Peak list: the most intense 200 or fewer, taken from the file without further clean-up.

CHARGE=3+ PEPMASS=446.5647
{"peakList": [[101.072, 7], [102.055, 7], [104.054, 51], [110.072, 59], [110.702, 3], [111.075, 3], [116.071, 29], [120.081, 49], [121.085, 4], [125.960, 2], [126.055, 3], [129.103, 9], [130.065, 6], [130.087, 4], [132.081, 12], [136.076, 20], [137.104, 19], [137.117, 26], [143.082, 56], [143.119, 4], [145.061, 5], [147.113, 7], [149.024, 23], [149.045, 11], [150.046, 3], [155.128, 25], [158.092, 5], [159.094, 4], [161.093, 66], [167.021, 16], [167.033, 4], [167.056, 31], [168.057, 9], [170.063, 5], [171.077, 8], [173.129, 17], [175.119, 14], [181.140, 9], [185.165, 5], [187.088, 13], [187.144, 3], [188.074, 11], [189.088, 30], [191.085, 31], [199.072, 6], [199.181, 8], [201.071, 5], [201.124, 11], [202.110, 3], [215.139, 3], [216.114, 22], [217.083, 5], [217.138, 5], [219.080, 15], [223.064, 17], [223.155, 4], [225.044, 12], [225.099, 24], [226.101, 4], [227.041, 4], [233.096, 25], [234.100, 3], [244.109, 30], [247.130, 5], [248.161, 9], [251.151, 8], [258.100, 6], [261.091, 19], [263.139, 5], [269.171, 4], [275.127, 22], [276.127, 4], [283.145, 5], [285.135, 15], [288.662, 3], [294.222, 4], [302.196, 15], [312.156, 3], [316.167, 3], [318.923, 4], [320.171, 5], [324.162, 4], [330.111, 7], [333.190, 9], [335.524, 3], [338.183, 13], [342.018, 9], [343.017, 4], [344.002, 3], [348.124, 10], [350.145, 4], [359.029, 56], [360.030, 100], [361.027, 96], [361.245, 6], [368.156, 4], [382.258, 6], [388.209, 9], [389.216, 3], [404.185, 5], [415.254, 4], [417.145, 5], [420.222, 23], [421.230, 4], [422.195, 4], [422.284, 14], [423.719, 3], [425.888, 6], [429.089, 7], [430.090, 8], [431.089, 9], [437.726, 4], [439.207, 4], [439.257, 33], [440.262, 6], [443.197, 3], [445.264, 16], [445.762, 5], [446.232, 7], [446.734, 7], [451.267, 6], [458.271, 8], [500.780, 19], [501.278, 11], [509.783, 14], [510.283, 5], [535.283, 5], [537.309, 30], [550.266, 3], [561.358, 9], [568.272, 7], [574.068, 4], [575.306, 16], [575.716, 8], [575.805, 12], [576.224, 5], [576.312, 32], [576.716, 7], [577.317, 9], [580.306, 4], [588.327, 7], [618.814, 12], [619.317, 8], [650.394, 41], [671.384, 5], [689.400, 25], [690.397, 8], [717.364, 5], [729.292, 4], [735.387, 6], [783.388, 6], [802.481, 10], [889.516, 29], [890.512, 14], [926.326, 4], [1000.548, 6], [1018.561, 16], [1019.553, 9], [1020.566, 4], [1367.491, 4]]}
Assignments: 155.128 y1 +K[+8.0142], 302.196 y2 +F, 439.257 y3 +H, 576.312 y4 +H, 288.662 y4(2+), 689.400 y5 +I, 802.481 y6 +L, 889.516 y7 +S, 1018.561 y8 +E, 509.783 y8(2+), 575.306 y9(2+) +M, 618.814 y10(2+) +S, 189.088 b2 +TS, 137.117 y1-H2O, 1000.548 y8-H2O, 500.780 y8-H2O(2+), 171.077 b2-H2O, 161.093 a2, 330.111 internal SME-H2O, 348.124 internal SME, 388.209 internal IHH, 422.195 internal HHF, 451.267 internal SLIH, 535.283 internal IHHF, 102.055 Imm-E, 104.054 Imm-M, 110.072 Imm-H, 120.081 Imm-F, 111.075 Imm-H M+1, 121.085 Imm-F M+1, 440.262 y3 M+1, 501.278 y8-H2O(2+) M+1, 510.283 y8(2+) M+1, 575.805 y9(2+) M+1, 577.317 y4 M+1, 619.317 y10(2+) M+1, 690.397 y5 M+1, 890.512 y7 M+1
Candidates, best first:
1. TSMESLIHHFK[+8.0142] (very strong)
Precursor mass error: +2.5 ppm
Share of listed intensity explained: 33%
Cleavages seen: 10 of 10
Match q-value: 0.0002
Taxon: Homo sapiens
Measured neutral mass: 1336.672 Da
Order taken from the database: none

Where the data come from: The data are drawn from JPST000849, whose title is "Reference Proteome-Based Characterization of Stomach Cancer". The sample material stems from Homo sapiens. Sample details: strain: SNU-16; material: cells; health: stomach cancer; fraction: fraction 6. Protease used: trypsin. Instrument used: Q Exactive. Fragmentation used: HCD.